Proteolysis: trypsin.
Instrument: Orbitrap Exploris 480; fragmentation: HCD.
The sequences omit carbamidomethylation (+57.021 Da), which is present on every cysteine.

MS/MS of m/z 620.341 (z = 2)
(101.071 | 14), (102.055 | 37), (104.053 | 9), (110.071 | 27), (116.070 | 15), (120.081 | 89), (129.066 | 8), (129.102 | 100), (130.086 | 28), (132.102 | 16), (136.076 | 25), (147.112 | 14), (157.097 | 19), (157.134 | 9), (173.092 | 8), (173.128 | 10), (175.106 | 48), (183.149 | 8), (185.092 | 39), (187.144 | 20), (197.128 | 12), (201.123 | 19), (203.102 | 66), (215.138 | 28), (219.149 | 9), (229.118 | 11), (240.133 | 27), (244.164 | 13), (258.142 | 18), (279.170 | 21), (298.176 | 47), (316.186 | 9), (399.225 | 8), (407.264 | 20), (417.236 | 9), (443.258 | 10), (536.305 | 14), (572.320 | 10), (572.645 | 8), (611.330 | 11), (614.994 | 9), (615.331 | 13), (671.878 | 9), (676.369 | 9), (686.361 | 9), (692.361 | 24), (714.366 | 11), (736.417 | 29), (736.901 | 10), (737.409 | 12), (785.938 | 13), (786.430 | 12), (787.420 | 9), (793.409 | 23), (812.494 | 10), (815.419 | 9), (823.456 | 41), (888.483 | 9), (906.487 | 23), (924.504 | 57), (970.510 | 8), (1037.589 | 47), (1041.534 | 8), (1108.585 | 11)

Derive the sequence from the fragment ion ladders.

For the precursor at m/z 620.341 in charge state 2+, the neutral mass is 1238.667 Da.

y-ion series, C-terminus onward, starting at 19.018 (water plus a proton):
y1 132.102: +113.084 = L/I
y2 279.170: +147.068 = F
y3 407.264: +128.094 = K
y4 536.305: +129.041 = E
y6 736.417: +200.112 = maybe L/I + S, or T + V; order not shown
y7 823.456: +87.039 = S
y8 924.504: +101.048 = T
y9 1037.589: +113.085 = L/I
Whole peptide (MH+) minus the last y ion: 202.09 = maybe A + M, or T + T; order not shown

b series, N-terminal end first, starting from the mass of a proton (1.007):
b2 203.102: +202.095 = maybe A + M, or T + T; order not shown
b3 316.186: +113.084 = L/I
b4 417.236: +101.050 = T
b? 1108.585: +691.349 = residues not identified by this step
Difference between MH+ less water and the last b ion: 113.08 = L/I

So far the sequence reads (202.095 Da)LTS(200.112 Da)EKFL, with masses in place of the unread parts. Mass does not tell L from I, so L stands for either.

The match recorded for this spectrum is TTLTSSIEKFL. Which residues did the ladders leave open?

TT accounts for the 202.095 gap (calc. 202.095).
SI accounts for the 200.112 gap (calc. 200.116).
Calculated mass 1238.676 Da; observed 1238.667 Da.

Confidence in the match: very likely, 90%
Peak assignments: y1 (132.102), y2 (279.170), y3 (407.264), y4 (536.305), y6 (736.417), y7 (823.456), y8 (924.504), y9 (1037.589), b2 (203.102), b3 (316.186), b4 (417.236), b10 (1108.585), y8-18 (906.487), b2-18 (185.092), b3-18 (298.176), b4-18 (399.225), b8-18 (815.419), a2 (175.106), internal-SI-28 (173.128), internal-TL-28 (187.144), internal-TL-18 (197.128), internal-SI (201.123), internal-TL (215.138), internal-EK-18 (240.133), internal-EK (258.142), immonium E (102.055), immonium F (120.081)